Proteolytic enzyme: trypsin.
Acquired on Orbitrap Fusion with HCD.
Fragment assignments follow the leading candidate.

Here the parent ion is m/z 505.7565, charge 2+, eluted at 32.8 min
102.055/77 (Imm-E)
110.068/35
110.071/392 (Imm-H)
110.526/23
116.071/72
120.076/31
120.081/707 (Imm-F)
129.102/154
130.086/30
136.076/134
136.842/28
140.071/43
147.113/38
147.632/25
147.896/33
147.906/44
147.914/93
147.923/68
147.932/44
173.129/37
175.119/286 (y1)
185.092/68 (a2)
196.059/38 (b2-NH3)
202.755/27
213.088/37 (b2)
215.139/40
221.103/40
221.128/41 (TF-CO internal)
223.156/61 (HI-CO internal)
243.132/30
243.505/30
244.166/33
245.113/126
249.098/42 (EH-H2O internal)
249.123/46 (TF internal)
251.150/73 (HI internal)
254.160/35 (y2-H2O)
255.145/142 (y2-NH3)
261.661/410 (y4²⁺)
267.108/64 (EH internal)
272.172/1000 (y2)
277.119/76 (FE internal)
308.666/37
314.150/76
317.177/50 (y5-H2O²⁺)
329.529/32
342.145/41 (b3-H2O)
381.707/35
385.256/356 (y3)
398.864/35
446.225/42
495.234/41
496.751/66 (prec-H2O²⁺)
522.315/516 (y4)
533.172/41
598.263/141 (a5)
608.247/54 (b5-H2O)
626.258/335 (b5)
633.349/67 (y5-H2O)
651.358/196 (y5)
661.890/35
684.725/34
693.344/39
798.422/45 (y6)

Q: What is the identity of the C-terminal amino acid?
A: Arginine, R.

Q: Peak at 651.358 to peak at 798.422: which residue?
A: The residue matching the gap of 147.064 is phenylalanine (F), residue mass 147.068.

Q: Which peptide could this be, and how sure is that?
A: (pyro)-QTFEHIPR - very strong, 99%

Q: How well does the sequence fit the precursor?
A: With a calculated m/z of 505.7563, the error comes to +0.3 ppm.